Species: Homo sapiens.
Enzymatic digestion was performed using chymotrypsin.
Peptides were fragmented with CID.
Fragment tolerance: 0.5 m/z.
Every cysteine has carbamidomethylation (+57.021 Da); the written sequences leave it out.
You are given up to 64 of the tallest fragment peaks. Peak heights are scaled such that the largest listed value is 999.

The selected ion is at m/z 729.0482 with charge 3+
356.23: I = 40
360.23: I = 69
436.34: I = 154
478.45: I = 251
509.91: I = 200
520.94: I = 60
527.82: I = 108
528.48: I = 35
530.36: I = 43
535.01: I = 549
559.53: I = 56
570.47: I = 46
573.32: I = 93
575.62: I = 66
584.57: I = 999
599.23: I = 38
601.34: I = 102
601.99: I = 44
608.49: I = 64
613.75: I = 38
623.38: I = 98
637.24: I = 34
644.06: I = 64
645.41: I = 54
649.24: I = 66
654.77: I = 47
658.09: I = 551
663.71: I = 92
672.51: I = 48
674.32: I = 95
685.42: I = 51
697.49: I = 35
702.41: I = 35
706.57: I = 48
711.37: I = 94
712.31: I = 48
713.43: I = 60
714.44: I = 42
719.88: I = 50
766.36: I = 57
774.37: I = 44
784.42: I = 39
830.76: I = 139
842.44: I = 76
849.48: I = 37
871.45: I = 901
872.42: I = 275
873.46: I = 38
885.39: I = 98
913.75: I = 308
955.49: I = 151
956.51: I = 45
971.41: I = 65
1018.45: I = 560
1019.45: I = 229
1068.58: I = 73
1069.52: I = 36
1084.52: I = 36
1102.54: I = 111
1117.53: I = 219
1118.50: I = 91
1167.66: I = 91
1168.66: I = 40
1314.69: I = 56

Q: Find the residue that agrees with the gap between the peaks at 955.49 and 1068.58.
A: The gap comes to 113.09. The residue that fits is leucine or isoleucine (L/I), residue mass 113.08.

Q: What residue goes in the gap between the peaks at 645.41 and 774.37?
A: The gap equals 128.96 and corresponds to glutamate (E), which has a residue mass of 129.04.

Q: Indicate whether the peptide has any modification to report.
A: Modifications to report: none.

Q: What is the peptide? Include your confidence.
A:
1. TAAQKDVQIIVFPEDGIHGF 99%

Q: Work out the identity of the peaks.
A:
360.23 → y3
436.34 → y8^2+
478.45 → b9^2+
509.91 → y9^2+
530.36 → y5
535.01 → b10^2+
584.57 → b11^2+
645.41 → y6
658.09 → b12^2+
672.51 → y12^2+
674.32 → b19^3+
706.57 → b13^2+
774.37 → y7
842.44 → b8
871.45 → y8
872.42 → y8 13C
913.75 → b17^2+
955.49 → b9
956.51 → b9 13C
971.41 → y17^2+
1018.45 → y9
1019.45 → y9 13C
1068.58 → b10
1069.52 → b10 13C
1117.53 → y10
1118.50 → y10 13C
1167.66 → b11
1168.66 → b11 13C
1314.69 → b12

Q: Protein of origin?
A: Biotinidase (BTD, P43251), residues 99 to 118.

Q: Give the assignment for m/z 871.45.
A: m/z 871.45 is labelled y8, which refers to the last 8 residues (PEDGIHGF), charge 1+.

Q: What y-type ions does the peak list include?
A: y3, y5, y6, y7, y8, y9, y10, y12 and y17.

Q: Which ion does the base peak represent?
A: Ion: b11^2+. m/z: 584.57. Corresponds to the first 11 residues (TAAQKDVQIIV), charge 2+.